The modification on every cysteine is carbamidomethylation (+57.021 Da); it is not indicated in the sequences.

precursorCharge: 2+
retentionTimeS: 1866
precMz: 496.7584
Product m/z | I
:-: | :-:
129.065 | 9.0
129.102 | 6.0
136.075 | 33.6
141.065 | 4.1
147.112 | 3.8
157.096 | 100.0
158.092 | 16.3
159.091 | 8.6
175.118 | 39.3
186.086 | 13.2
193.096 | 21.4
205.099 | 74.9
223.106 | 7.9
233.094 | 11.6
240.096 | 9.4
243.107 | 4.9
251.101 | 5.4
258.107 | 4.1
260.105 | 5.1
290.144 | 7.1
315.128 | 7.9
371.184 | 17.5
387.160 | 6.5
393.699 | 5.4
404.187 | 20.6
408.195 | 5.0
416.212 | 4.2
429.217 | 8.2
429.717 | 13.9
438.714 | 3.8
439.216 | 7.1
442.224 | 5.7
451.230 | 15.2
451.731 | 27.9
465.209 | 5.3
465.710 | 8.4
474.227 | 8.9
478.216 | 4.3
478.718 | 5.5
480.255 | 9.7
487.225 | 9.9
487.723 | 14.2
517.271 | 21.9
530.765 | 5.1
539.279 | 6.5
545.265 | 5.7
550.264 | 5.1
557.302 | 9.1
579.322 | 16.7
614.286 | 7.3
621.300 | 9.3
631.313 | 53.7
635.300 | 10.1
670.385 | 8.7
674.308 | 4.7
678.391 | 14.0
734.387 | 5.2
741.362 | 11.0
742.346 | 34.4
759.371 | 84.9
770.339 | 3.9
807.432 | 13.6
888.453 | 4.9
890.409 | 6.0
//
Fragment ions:
ion	m/z
y1	175.118
y4	480.255
y5	579.322
y6	678.391
y7	807.432
b2	186.086
b3	315.128
a2	158.092
imm(Y)	136.075
Rank 1: NAEVVAAYR
Confidence in the match: 0.99
Formula: C43H69N13O14
Mass error: -6.5 ppm
Precursor neutral mass: 991.502 Da
Cleavage: one end was not made by the enzyme

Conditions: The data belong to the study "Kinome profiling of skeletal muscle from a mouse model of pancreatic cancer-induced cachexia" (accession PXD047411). The sample comes from Mus musculus. Conditions of this sample: strain: C57BL/6J; material: quadriceps muscle; extract: multiplexed kinase inhibitor bead enrichment. Proteins were digested with trypsin. Which instrument and fragmentation? Q Exactive HF and HCD.